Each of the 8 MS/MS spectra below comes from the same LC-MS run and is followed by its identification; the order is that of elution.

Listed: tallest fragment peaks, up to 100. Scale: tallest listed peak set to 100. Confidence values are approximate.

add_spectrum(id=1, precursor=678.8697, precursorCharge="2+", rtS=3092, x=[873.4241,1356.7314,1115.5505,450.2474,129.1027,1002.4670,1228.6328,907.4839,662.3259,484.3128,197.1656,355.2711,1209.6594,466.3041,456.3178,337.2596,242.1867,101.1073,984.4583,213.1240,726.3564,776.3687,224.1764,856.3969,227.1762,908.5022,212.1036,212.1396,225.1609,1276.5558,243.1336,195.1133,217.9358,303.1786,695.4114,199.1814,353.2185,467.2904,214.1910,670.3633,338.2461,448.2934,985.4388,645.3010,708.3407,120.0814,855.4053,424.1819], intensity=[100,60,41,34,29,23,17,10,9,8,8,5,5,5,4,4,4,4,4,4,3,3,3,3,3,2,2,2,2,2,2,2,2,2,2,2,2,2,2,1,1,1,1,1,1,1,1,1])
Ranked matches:
  KLLEPNPDQRF [almost certain]
Fragment annotation: 450.2474 = y3 | 662.3259 = y5 | 776.3687 = y6 | 873.4241 = y7 | 1002.4670 = y8 | 1115.5505 = y9 | 1228.6328 = y10 | 242.1867 = b2 | 355.2711 = b3 | 484.3128 = b4 | 695.4114 = b6 | 907.4839 = b8 | 645.3010 = y5-NH3 | 855.4053 = y7-H2O | 856.3969 = y7-NH3 | 984.4583 = y8-H2O | 985.4388 = y8-NH3 | 224.1764 = b2-H2O | 225.1609 = b2-NH3 | 337.2596 = b3-H2O | 338.2461 = b3-NH3 | 466.3041 = b4-H2O | 467.2904 = b4-NH3 | 101.1073 = a1 | 214.1910 = a2 | 456.3178 = a4 | 1356.7314 = precursor | 199.1814 = internal LL-CO | 212.1036 = internal PN | 227.1762 = internal LL | 243.1336 = internal LE | 424.1819 = internal PNPD | 708.3407 = internal PNPDQR | 120.0814 = imm. F

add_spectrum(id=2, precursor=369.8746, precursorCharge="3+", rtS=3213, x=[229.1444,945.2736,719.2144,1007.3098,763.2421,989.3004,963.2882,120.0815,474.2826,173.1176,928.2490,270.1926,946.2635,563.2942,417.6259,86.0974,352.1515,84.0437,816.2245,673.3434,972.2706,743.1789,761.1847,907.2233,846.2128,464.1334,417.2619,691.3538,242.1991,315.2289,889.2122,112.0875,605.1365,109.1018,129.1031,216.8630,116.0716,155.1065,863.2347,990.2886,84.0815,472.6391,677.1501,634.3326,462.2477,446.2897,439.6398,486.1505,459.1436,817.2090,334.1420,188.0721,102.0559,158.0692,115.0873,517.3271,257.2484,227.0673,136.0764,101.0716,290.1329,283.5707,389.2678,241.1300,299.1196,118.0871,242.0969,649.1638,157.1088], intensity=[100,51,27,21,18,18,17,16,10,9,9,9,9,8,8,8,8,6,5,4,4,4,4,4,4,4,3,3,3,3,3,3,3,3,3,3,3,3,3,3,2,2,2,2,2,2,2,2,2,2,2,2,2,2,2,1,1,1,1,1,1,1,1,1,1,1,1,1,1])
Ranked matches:
  RLFGATRTW [highly likely]
Fragment annotation: 462.2477 = y3 | 563.2942 = y4 | 634.3326 = y5 | 691.3538 = y6 | 270.1926 = b2 | 417.2619 = b3 | 474.2826 = b4 | 673.3434 = y6-H2O | 242.1991 = a2 | 389.2678 = a3 | 446.2897 = a4 | 86.0974 = imm. L/I | 112.0875 = imm. R-NH3 | 120.0815 = imm. F

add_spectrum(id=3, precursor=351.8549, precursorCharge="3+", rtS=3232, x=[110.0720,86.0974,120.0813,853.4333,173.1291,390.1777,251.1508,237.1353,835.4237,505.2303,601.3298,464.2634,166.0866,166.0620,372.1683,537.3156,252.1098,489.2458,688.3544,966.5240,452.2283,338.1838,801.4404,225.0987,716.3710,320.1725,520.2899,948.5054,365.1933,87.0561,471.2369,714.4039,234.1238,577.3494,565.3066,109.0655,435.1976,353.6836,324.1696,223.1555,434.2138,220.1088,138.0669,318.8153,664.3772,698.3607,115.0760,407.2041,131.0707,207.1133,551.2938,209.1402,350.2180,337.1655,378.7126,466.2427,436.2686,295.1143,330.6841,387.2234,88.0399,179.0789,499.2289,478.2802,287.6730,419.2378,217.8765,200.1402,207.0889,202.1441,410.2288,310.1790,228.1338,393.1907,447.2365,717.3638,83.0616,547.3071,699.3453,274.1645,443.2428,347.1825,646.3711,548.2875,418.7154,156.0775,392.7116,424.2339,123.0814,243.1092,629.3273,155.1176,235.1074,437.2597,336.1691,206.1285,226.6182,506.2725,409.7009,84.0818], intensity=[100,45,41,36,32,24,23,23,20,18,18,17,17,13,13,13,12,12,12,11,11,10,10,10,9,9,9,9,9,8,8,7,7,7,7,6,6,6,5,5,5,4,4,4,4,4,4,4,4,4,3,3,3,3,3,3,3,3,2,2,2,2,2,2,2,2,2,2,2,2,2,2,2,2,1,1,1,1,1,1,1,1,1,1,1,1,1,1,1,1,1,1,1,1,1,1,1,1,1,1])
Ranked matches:
  SLHNLVHSF [almost certain]
Fragment annotation: 166.0866 = y1 | 390.1777 = y3 | 489.2458 = y4 | 716.3710 = y6 | 853.4333 = y7 | 966.5240 = y8 | 338.1838 = b3 | 452.2283 = b4 | 226.6182 = b4(2+) | 565.3066 = b5 | 664.3772 = b6 | 801.4404 = b7 | 235.1074 = y2-H2O | 372.1683 = y3-H2O | 471.2369 = y4-H2O | 698.3607 = y6-H2O | 699.3453 = y6-NH3 | 835.4237 = y7-H2O | 948.5054 = y8-H2O | 320.1725 = b3-H2O | 434.2138 = b4-H2O | 435.1976 = b4-NH3 | 547.3071 = b5-H2O | 548.2875 = b5-NH3 | 646.3711 = b6-H2O | 392.7116 = b7-NH3(2+) | 173.1291 = a2 | 424.2339 = a4 | 537.3156 = a5 | 200.1402 = internal NL-CO | 207.0889 = internal HS-H2O | 209.1402 = internal VH-CO | 223.1555 = internal LH-CO | 225.0987 = internal HS | 228.1338 = internal NL | 237.1353 = internal VH | 251.1508 = internal LH | 252.1098 = internal HN | 324.1696 = internal VHS | 350.2180 = internal LVH | 365.1933 = internal LHN | 464.2634 = internal HNLV | 478.2802 = internal LHNL | 86.0974 = imm. L/I | 87.0561 = imm. N | 110.0720 = imm. H | 120.0813 = imm. F

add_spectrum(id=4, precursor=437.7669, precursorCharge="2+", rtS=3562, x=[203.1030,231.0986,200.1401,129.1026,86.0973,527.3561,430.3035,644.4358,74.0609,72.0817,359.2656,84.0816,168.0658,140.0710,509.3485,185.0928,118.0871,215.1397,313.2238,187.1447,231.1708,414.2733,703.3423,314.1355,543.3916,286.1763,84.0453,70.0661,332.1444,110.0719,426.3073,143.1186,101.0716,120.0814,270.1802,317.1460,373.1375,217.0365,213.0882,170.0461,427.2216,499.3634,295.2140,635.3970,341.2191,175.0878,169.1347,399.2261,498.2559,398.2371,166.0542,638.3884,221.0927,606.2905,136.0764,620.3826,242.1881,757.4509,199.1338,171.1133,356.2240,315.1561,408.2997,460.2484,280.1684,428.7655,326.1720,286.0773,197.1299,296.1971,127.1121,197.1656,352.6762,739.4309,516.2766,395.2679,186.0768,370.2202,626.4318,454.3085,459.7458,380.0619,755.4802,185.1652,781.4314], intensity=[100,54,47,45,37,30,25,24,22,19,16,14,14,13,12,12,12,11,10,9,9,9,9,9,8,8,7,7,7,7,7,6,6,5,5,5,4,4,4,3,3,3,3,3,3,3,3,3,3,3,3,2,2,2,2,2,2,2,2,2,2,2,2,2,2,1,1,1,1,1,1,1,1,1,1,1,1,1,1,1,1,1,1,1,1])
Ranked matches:
  TETIAKLV [almost certain]
Fragment annotation: 118.0871 = y1 | 231.1708 = y2 | 359.2656 = y3 | 430.3035 = y4 | 543.3916 = y5 | 644.4358 = y6 | 231.0986 = b2 | 332.1444 = b3 | 516.2766 = b5 | 757.4509 = b7 | 626.4318 = y6-H2O | 755.4802 = y7-H2O | 213.0882 = b2-H2O | 314.1355 = b3-H2O | 427.2216 = b4-H2O | 498.2559 = b5-H2O | 739.4309 = b7-H2O | 370.2202 = b7-H2O(2+) | 74.0609 = a1 | 203.1030 = a2 | 428.7655 = precursor-H2O(2+) | 187.1447 = internal TI-CO | 197.1299 = internal TI-H2O | 200.1401 = internal AK | 215.1397 = internal TI | 242.1881 = internal KL | 286.1763 = internal TIA | 313.2238 = internal IAK | 414.2733 = internal TIAK | 426.3073 = internal IAKL | 72.0817 = imm. V | 84.0453 = imm. E-H2O | 84.0816 = imm. K-NH3 | 86.0973 = imm. L/I

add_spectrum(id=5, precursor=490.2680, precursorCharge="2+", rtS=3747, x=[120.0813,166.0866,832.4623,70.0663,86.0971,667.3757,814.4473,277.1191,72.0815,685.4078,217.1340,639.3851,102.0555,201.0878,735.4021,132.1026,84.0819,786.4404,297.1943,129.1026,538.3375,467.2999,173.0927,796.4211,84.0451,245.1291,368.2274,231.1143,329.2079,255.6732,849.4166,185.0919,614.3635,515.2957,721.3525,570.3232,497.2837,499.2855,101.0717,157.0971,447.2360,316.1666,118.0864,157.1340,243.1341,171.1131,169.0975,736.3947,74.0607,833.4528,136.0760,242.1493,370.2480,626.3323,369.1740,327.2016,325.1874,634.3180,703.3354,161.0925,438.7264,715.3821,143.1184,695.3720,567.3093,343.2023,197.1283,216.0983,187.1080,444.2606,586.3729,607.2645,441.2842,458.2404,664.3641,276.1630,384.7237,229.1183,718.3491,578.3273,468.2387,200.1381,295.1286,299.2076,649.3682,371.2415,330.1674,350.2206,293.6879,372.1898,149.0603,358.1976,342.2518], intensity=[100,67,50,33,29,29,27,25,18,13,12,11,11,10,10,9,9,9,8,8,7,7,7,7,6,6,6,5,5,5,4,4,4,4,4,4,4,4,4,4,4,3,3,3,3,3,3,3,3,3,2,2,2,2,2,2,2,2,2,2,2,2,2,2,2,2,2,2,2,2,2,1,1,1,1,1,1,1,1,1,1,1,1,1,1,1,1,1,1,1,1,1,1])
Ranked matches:
  FPAKAVAEF [almost certain]
Fragment annotation: 166.0866 = y1 | 295.1286 = y2 | 664.3641 = y6 | 735.4021 = y7 | 832.4623 = y8 | 245.1291 = b2 | 316.1666 = b3 | 444.2606 = b4 | 515.2957 = b5 | 614.3635 = b6 | 685.4078 = b7 | 343.2023 = b7(2+) | 814.4473 = b8 | 277.1191 = y2-H2O | 497.2837 = b5-H2O | 796.4211 = b8-H2O | 217.1340 = a2 | 586.3729 = a6 | 143.1184 = internal AV-CO | 169.0975 = internal PA | 171.1131 = internal AV | 173.0927 = internal AE-CO | 200.1381 = internal AK | 201.0878 = internal AE | 242.1493 = internal AVA | 297.1943 = internal PAK | 299.2076 = internal KAV | 368.2274 = internal PAKA | 370.2480 = internal AKAV | 467.2999 = internal PAKAV | 538.3375 = internal PAKAVA | 70.0663 = imm. P | 72.0815 = imm. V | 84.0451 = imm. E-H2O | 84.0819 = imm. K-NH3 | 102.0555 = imm. E | 120.0813 = imm. F

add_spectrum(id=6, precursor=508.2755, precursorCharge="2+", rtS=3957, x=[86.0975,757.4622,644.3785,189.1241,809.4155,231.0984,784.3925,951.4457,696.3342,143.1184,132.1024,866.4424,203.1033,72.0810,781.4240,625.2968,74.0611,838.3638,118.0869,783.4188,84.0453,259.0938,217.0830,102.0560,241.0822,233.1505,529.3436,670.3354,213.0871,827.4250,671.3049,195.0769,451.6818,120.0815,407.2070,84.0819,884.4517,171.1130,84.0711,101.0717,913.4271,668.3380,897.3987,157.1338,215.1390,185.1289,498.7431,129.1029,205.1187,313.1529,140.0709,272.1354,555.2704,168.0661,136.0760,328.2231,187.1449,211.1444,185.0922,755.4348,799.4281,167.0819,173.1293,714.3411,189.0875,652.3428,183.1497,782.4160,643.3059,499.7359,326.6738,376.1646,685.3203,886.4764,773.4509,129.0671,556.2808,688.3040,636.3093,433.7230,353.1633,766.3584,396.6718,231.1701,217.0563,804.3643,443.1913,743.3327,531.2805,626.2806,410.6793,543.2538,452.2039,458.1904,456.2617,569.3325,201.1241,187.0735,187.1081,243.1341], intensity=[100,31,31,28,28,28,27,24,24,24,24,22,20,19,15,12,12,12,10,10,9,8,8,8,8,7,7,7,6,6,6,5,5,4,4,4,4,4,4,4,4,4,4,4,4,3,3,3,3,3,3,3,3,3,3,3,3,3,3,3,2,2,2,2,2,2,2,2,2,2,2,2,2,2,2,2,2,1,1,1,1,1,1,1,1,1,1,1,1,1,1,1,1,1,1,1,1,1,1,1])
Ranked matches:
  EEIDRALGI [almost certain]
Fragment annotation: 132.1024 = y1 | 189.1241 = y2 | 529.3436 = y5 | 644.3785 = y6 | 757.4622 = y7 | 259.0938 = b2 | 643.3059 = b5 | 714.3411 = b6 | 827.4250 = b7 | 884.4517 = b8 | 171.1130 = y2-H2O | 241.0822 = b2-H2O | 625.2968 = b5-H2O | 626.2806 = b5-NH3 | 313.1529 = b5-H2O(2+) | 696.3342 = b6-H2O | 809.4155 = b7-H2O | 866.4424 = b8-H2O | 433.7230 = b8-H2O(2+) | 102.0560 = a1 | 231.0984 = a2 | 157.1338 = internal AL-CO | 185.1289 = internal AL | 215.1390 = internal EI-CO | 243.1341 = internal EI | 272.1354 = internal DR | 456.2617 = internal IDRA | 84.0453 = imm. E-H2O | 86.0975 = imm. L/I

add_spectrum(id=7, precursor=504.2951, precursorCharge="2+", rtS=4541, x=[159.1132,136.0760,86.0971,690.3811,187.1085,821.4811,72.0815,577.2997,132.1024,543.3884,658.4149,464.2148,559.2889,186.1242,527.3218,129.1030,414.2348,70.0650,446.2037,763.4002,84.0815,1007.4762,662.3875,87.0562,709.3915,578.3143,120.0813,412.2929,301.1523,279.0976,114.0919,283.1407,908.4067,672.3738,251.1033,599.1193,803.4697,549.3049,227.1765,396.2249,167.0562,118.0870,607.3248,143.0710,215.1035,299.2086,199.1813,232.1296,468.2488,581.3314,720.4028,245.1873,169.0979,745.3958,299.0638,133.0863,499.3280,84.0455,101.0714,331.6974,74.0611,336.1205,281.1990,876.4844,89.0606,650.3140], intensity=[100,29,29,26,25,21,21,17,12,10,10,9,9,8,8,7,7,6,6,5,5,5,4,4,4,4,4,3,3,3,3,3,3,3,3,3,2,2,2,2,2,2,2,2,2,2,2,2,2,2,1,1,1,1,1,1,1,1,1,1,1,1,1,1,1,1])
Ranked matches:
  SVYDGKLLI [almost certain]
Fragment annotation: 132.1024 = y1 | 245.1873 = y2 | 543.3884 = y5 | 658.4149 = y6 | 821.4811 = y7 | 187.1085 = b2 | 650.3140 = b6 | 763.4002 = b7 | 876.4844 = b8 | 114.0919 = y1-H2O | 227.1765 = y2-H2O | 803.4697 = y7-H2O | 169.0979 = b2-H2O | 745.3958 = b7-H2O | 159.1132 = a2 | 186.1242 = internal GK | 251.1033 = internal YD-CO | 279.0976 = internal YD | 299.2086 = internal GKL | 301.1523 = internal DGK | 336.1205 = internal YDG | 412.2929 = internal GKLL | 414.2348 = internal DGKL | 464.2148 = internal YDGK | 72.0815 = imm. V | 84.0815 = imm. K-NH3 | 86.0971 = imm. L/I | 136.0760 = imm. Y

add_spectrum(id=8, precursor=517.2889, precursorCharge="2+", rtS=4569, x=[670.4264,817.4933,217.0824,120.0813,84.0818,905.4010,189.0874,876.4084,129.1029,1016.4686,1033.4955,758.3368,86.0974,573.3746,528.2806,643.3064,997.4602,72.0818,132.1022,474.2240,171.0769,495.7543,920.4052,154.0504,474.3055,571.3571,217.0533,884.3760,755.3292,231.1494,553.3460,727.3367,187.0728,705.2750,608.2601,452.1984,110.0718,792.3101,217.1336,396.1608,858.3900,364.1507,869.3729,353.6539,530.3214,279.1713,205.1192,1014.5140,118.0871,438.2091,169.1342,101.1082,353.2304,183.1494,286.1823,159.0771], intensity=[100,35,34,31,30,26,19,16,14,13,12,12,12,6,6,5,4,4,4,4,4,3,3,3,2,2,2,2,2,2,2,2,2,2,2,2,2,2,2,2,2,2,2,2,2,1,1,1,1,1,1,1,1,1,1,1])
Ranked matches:
  SEFPVRLSV [almost certain]
Fragment annotation: 118.0871 = y1 | 205.1192 = y2 | 474.3055 = y4 | 573.3746 = y5 | 670.4264 = y6 | 817.4933 = y7 | 217.0824 = b2 | 364.1507 = b3 | 189.0874 = a2 | 353.2304 = internal PVR | 553.3460 = internal PVRLS | 72.0818 = imm. V | 86.0974 = imm. L/I | 120.0813 = imm. F

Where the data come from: The biological material was derived from Homo sapiens. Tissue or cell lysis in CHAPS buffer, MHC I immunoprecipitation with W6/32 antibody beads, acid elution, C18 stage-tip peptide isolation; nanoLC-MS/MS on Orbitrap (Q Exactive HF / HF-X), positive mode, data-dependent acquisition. Sample conditions: extract: MHC class I immunoprecipitated peptides. The peptides went into the measurement without being digested by a protease.